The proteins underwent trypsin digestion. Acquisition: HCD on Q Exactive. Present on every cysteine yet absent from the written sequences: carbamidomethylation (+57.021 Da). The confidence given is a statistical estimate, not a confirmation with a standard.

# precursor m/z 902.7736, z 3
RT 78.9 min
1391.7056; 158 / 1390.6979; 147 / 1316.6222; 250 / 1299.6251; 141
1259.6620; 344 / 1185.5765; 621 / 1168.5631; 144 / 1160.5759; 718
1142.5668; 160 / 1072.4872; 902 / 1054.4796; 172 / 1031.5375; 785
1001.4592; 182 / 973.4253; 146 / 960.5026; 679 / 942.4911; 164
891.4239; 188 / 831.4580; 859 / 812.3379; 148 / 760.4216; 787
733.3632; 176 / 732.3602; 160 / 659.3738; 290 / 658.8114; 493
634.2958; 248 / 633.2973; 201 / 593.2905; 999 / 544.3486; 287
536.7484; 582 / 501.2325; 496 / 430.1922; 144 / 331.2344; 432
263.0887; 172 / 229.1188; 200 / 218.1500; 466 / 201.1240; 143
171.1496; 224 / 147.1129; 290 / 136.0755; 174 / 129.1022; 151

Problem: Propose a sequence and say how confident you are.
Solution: {"VVSGSGDNADVAIMMVEAEATDNVIAK": 0.99}

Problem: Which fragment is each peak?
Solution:
- 147.1129: y1
- 218.1500: y2
- 331.2344: y3
- 544.3486: y5
- 659.3738: y6
- 760.4216: y7
- 831.4580: y8
- 960.5026: y9
- 1031.5375: y10
- 1160.5759: y11
- 1259.6620: y12
- 1390.6979: y13
- 1001.4592: b11
- 1072.4872: b12
- 1185.5765: b13
- 1316.6222: b14
- 129.1022: y1-H2O
- 201.1240: y2-NH3
- 942.4911: y9-H2O
- 1142.5668: y11-H2O
- 1054.4796: b12-H2O
- 171.1496: a2
- 229.1188: VE internal
- 263.0887: MM internal
- 430.1922: TDNV internal
- 1391.7056: y13 M+1

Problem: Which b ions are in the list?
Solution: b11, b12, b13 and b14.

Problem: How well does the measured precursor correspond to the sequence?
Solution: Referenced to the computed m/z of 902.7702, the error is +3.8 ppm.